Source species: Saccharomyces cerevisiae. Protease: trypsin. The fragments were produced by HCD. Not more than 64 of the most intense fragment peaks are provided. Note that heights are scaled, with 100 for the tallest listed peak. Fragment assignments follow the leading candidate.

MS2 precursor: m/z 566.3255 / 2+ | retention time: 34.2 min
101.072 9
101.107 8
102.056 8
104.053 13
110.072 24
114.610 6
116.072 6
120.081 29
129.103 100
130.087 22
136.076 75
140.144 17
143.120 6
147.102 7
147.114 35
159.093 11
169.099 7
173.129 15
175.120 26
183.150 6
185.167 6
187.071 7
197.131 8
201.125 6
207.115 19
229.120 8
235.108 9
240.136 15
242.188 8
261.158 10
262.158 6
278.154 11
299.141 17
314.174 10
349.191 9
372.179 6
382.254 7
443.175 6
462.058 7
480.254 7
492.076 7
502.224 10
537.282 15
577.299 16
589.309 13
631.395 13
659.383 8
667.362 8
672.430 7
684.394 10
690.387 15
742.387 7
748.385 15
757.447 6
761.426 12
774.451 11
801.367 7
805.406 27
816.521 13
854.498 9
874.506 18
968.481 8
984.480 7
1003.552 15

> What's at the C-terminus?
Lysine [K].

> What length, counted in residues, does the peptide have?
Residues: 10.

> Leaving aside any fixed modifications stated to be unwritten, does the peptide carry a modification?
Negative.

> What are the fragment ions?
  147.114 y1
  278.154 y2
  349.191 y3
  761.426 y7
  874.506 y8
  1003.552 y9
  684.394 b6
  854.498 b8
  129.103 y1-H2O
  130.087 y1-NH3
  240.136 b2-H2O
  667.362 b6-NH3
  101.107 a1
  314.174 LEA internal
  372.179 ELE internal
  102.056 immonium E
  104.053 immonium M

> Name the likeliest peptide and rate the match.
KELEALVAMK
Probability correct: 99%
Alternatives: -

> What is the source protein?
NADH-cytochrome b5 reductase 1 (CBR1, P38626), residues 194 to 203.

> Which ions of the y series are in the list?
y1, y2, y3, y7, y8 and y9.